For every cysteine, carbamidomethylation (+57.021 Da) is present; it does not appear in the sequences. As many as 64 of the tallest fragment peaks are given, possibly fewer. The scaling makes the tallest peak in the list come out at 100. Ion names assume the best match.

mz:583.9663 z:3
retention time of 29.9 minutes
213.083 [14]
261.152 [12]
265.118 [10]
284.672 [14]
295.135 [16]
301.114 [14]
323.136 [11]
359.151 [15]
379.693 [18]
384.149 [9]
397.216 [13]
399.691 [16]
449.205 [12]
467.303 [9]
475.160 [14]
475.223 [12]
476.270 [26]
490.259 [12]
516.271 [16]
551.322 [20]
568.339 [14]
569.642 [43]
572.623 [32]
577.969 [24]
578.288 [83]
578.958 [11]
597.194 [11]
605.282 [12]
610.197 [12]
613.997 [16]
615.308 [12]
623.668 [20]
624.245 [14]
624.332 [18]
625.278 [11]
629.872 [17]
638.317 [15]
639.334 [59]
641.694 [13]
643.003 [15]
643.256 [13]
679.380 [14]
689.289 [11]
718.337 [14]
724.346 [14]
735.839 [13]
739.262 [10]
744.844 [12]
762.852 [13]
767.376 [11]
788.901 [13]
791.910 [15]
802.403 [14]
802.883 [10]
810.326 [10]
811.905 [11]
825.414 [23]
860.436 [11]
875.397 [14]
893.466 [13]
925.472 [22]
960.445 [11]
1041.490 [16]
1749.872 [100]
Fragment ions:
* 284.672 = b5^2
* 397.216 = b7-NH3^2
* 476.270 = y4
* 551.322 = b5-NH3
* 568.339 = b5
* 577.969 = prec-H2O^3
* 578.288 = prec-NH3^3
* 639.334 = y5
* 679.380 = b6-NH3
* 802.883 = y13-NH3^2
* 825.414 = y6
* 925.472 = b8
* 1749.872 = prec
Interpretation: KVKPDQNDWYETVK - 0.90
Mods: none; Chemical formula: C79H120N20O25; Calculated monoisotopic mass: 1748.8733 Da; Error: +2.1 ppm; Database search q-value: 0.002; Observed mass: 1748.877 Da

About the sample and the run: The sample under study is from Flavobacterium johnsoniae. Conditions of this sample: medium: CYE medium. Proteins were digested with trypsin. Which instrument? timsTOF Pro.